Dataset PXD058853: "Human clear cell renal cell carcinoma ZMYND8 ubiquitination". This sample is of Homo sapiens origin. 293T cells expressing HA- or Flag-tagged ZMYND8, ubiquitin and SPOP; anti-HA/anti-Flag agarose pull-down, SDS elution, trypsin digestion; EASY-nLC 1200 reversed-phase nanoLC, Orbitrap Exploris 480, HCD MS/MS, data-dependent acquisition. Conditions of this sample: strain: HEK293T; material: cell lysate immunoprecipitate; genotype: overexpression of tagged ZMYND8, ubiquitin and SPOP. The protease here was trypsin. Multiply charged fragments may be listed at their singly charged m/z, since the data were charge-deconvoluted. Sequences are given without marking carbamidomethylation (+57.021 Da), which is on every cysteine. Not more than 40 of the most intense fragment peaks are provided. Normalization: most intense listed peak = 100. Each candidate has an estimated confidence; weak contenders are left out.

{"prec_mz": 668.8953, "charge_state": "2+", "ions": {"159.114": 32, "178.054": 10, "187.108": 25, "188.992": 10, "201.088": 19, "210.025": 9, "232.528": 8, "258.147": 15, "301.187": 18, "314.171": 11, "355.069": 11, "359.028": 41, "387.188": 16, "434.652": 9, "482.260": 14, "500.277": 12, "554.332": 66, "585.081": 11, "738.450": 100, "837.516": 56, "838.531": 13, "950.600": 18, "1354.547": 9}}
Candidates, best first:
- SVAELVALPGVGPK 0.99
PTMs: none
Calculated monoisotopic mass: 1335.7762 Da
Bonds covered: 7 of 13
Species: Homo sapiens
Measured neutral mass: 1335.776 Da
Peptide ends: one end was not made by the enzyme
Marked peaks: a2 159.114 | b2 187.108 | int. AE 201.088 | b3 258.147 | y3 301.187 | int. AEL 314.171 | b4 387.188 | b5-H2O 482.260 | b5 500.277 | y6 554.332 | y8 738.450 | y9 837.516 | y10 950.600